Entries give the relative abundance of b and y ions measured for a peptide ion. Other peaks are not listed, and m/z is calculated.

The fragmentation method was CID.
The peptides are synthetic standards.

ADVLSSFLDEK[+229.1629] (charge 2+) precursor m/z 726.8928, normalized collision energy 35
286.140	14	b3+
376.276	50	y1+
399.224	12	b4+
486.256	12	b5+
505.318	42	y2+
527.785	5	y7++
573.288	10	b6+
584.327	26	y8++
620.345	100	y3+
633.861	13	y9++
691.374	2	y10++
720.356	9	b7+
733.429	48	y4+
833.440	53	b8+
880.498	49	y5+
948.467	30	b9+
967.530	52	y6+
1054.562	61	y7+
1077.510	34	b10+
1167.646	6	y8+

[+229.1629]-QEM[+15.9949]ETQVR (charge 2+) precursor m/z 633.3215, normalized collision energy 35
274.187	8	y2+
358.229	36	b1+
402.246	9	y3+
487.271	92	b2+
503.294	100	y4+
763.349	64	b4+
779.372	38	y6+
864.397	9	b5+
908.414	27	y7+
992.456	34	b6+
1091.524	56	b7+

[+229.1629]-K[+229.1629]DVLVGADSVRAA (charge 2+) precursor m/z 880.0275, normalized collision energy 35
317.193	2	y3+
416.262	2	y4+
503.294	88	y5+
529.304	5	y11++
535.852	4	b6++
571.371	4	b7++
586.817	3	y12++
587.428	16	b1+
618.321	6	y6+
628.884	19	b8++
672.400	14	b9++
689.358	4	y7+
702.455	84	b2+
721.935	7	b10++
746.379	23	y8+
799.985	68	b11++
801.523	100	b3+
835.504	41	b12++
845.448	20	y9+
914.608	22	b4+
958.532	11	y10+
1013.676	26	b5+
1057.600	63	y11+
1070.697	6	b6+
1141.734	8	b7+
1172.627	17	y12+
1256.761	91	b8+
1343.793	3	b9+
1442.862	3	b10+

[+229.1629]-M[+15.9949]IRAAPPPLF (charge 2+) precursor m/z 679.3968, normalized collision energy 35
473.276	29	y4+
491.789	29	b7++
540.315	14	b8++
570.329	71	y5+
596.857	100	b9++
788.465	43	b5+

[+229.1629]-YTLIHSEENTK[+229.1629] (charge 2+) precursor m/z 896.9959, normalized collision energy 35
376.276	8	y1+
393.234	12	b1+
477.323	7	y2+
494.281	22	b2+
537.295	2	b7++
591.366	18	y3+
593.817	2	y8++
607.365	53	b3+
650.359	2	y9++
700.883	4	y10++
720.409	84	y4+
849.452	15	y5+
857.508	28	b5+
936.484	50	y6+
944.540	8	b6+
1073.542	100	y7+
1186.627	30	y8+
1202.625	11	b8+
1299.711	10	y9+
1316.668	5	b9+
1400.758	15	y10+
1417.716	3	b10+

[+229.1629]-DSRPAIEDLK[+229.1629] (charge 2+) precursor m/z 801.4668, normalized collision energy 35
345.197	2	b1+
376.276	3	y1+
489.360	23	y2+
507.805	1	y7++
557.291	2	b8++
585.856	2	y8++
588.330	3	b3+
604.387	3	y3+
629.372	100	y9++
733.429	2	y4+
998.547	3	b7+
1014.603	10	y7+
1113.574	17	b8+
1226.658	1	b9+
1257.736	3	y9+

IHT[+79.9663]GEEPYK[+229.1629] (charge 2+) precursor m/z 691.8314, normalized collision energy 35
251.150	21	b2+
376.276	12	y1+
432.164	7	b3+
447.742	1	y5++
489.186	2	b4+
504.197	2	b8++
539.339	4	y2+
566.760	1	y7++
618.228	26	b5+
635.289	30	y8++
636.392	100	y3+
747.271	60	b6+
765.434	35	y4+
894.477	5	y5+
951.498	34	y6+
1007.387	6	b8+
1132.512	14	y7+

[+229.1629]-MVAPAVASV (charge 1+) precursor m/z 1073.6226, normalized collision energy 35
361.211	18	b1+
460.279	37	b2+
531.316	84	b3+
543.314	15	y6+
614.351	6	y7+
628.369	6	b4+
699.406	47	b5+
713.419	2	y8+
798.474	96	b6+
869.512	100	b7+
956.544	80	b8+

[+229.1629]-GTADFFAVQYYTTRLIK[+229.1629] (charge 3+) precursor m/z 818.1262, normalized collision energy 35
287.192	2	b1+
376.276	35	y1+
388.239	5	b2+
430.300	4	y5++
459.276	9	b3+
480.824	2	y6++
489.360	20	y2+
562.355	5	y7++
574.303	75	b4+
602.444	20	y3+
643.887	9	y8++
707.916	9	y9++
721.372	29	b5+
757.451	13	y10++
758.545	5	y4+
792.969	13	y11++
859.593	5	y5+
866.503	18	y12++
868.440	18	b6+
925.967	20	b14++
939.477	100	b7+
960.640	9	y6+
982.509	22	b15++
997.551	18	y14++
1033.070	16	y15++
1038.546	36	b8+
1083.594	13	y16++
1123.704	11	y7+
1166.604	13	b9+
1286.767	9	y8+
1329.668	5	b10+
1414.826	7	y9+
1492.731	4	b11+
1513.894	2	y10+
1584.931	4	y11+

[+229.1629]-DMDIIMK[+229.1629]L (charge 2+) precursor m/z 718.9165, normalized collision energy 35
345.197	11	b1+
476.238	5	b2+
489.360	14	y2+
546.822	2	y7++
591.265	60	b3+
620.400	18	y3+
653.369	100	b7++
704.349	17	b4+
733.484	14	y4+
817.433	13	b5+
846.568	44	y5+
948.473	9	b6+
961.595	8	y6+
1092.636	8	y7+

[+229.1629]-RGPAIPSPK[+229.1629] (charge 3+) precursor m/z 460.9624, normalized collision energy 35
222.150	1	b2++
237.168	27	y2++
270.676	2	b3++
280.684	4	y3++
306.195	42	b4++
329.210	23	y4++
362.737	37	b5++
376.276	25	y1+
386.271	5	b1+
411.263	15	b6++
421.271	1	y6++
443.293	7	b2+
454.779	38	b7++
473.328	100	y2+
503.306	3	b8++
540.346	3	b3+
560.361	20	y3+
611.383	22	b4+
657.413	56	y4+
724.467	50	b5+
770.497	2	y5+
908.552	3	b7+

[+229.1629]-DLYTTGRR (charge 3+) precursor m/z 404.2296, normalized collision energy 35
175.119	36	y1+
194.624	3	y3++
245.148	7	y4++
295.672	12	y5++
331.220	5	y2+
345.197	46	b1+
377.204	20	y6++
388.242	100	y3+
433.746	92	y7++
458.281	49	b2+
489.289	13	y4+
518.785	41	b7++
590.337	5	y5+
621.345	29	b3+
722.392	8	b4+
880.461	1	b6+